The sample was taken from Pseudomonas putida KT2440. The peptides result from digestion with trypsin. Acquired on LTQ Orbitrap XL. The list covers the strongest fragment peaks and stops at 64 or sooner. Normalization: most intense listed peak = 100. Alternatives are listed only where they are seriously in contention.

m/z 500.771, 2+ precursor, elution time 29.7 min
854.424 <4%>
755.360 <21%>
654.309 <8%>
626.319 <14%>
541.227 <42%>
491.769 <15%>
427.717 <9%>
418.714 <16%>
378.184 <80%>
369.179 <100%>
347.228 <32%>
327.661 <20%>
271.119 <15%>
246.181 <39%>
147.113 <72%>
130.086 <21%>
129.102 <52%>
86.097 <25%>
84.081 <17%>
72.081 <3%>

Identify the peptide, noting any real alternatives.
RSC(cam)HITVK (confidence 98%)

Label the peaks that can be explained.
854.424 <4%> b7
755.360 <21%> b6
654.309 <8%> b5
626.319 <14%> a5
541.227 <42%> b4
491.769 <15%> parent-H2O^2
427.717 <9%> b7^2
418.714 <16%> b7-H2O^2
378.184 <80%> b6^2
369.179 <100%> b6-H2O^2
347.228 <32%> y3
327.661 <20%> b5^2
271.119 <15%> b4^2
246.181 <39%> y2
147.113 <72%> y1
130.086 <21%> y1-NH3
129.102 <52%> y1-H2O
86.097 <25%> immonium L/I
84.081 <17%> immonium K-NH3
72.081 <3%> immonium V

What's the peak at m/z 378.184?
That's b6^2 at m/z 378.184, in other words the first 6 residues (RSCHIT), charge 2+.

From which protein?
Large ribosomal subunit protein uL22 (rplV, Q88QN0), residues 99 to 106.

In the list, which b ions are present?
b4, b5, b6 and b7.